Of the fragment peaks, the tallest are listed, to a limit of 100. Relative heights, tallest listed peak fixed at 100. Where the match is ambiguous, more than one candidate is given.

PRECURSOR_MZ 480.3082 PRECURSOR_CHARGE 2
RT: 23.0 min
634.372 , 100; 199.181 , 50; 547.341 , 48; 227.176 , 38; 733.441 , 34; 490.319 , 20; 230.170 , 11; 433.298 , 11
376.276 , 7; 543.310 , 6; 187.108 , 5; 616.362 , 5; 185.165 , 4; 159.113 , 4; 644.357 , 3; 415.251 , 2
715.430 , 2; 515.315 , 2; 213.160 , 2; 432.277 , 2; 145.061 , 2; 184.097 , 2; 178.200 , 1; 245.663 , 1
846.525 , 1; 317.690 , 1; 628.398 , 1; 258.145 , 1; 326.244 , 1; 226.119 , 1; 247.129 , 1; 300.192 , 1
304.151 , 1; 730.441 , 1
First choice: LLVSGGGK(tmt) (0.99)
Molecular formula: C40[13C]4H79N10[15N]O12
Mass error: +0.4 ppm
Source protein: Alanine aminotransferase 2 (Gpt2, Q8BGT5)
Location: 196-203
Taxon: Mus musculus
Measured neutral mass: 958.602 Da
Marked peaks:
SG internal: 145.061
VS-CO internal: 159.113
LV-CO internal: 185.165
VS internal: 187.108
a(2): 199.181
LV internal: 213.160
b(2): 227.176
tag ion: 230.170
LVS internal: 300.192
y(5)++: 317.690
b(3): 326.244
y(1): 376.276
y(7)-NH3++: 415.251
y(2): 433.298
y(3): 490.319
y(4): 547.341
y(5)-H2O: 616.362
y(5): 634.372
y(6)-H2O: 715.430
y(6): 733.441
y(7): 846.525

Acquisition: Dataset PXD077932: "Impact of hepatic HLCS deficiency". Taxon: Mus musculus. The sample: run type: fraction series; material: liver; genotype: Hlcs floxed; time: 24 h fasted; tmt mix: eGFP-injected control and iCre-injected Hlcs liver knockout; fraction: 2. Digestion of the proteins employed trypsin. Instrument: Orbitrap Fusion Lumos (fragmentation by HCD).